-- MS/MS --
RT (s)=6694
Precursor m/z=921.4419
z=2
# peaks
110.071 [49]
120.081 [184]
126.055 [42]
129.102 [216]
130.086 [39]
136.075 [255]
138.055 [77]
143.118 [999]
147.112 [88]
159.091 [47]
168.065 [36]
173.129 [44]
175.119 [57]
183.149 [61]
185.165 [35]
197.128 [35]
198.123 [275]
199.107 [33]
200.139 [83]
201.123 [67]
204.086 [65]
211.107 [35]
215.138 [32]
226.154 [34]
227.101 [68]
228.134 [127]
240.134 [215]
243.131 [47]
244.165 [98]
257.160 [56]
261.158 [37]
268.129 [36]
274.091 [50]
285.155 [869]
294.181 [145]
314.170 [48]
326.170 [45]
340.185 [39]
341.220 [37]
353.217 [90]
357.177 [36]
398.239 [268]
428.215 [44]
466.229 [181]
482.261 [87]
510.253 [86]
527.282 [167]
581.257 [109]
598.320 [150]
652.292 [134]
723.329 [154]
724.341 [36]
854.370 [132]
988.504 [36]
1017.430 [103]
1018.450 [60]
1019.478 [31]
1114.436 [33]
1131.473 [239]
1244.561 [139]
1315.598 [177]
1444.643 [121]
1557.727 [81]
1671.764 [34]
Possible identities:
  [Carbamidomethyl]-LNLEAINYMAADGDFK	moderate, 80%
  none of these	very weak, 20%
Precursor neutral mass: 1840.869 Da
Annotation: {"Imm-F": 120.081, "y1-H2O": 129.102, "y1-NH3": 130.086, "Imm-Y": 136.075, "a1": 143.118, "y1": 147.112, "internal-NL-CO": 200.139, "internal-LE-CO": 215.138, "internal-NL": 228.134, "internal-LE": 243.131, "a2": 257.160, "b2-NH3": 268.129, "b2": 285.155, "y2": 294.181, "internal-LEA": 314.170, "internal-NLE": 357.177, "b3": 398.239, "internal-NLEA": 428.215, "y4": 466.229, "b4-NH3": 510.253, "b4": 527.282, "y5": 581.257, "b5": 598.320, "y6": 652.292, "y7": 723.329, "y8": 854.370, "b8": 988.504, "y9": 1017.430, "y10": 1131.473, "y11": 1244.561, "y12": 1315.598, "y13": 1444.643, "y14": 1557.727, "y15": 1671.764}

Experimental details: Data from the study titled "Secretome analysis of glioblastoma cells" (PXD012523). Material from Homo sapiens was analysed. Conditions of this sample: strain: LN308 glioblastoma cell line; material: conditioned medium (secretome); medium: serum-free DMEM; extract: ethanol-precipitated proteins, tryptic digest. The protein sample was treated with trypsin for digestion. Acquisition details: instrument Q Exactive, fragmentation HCD.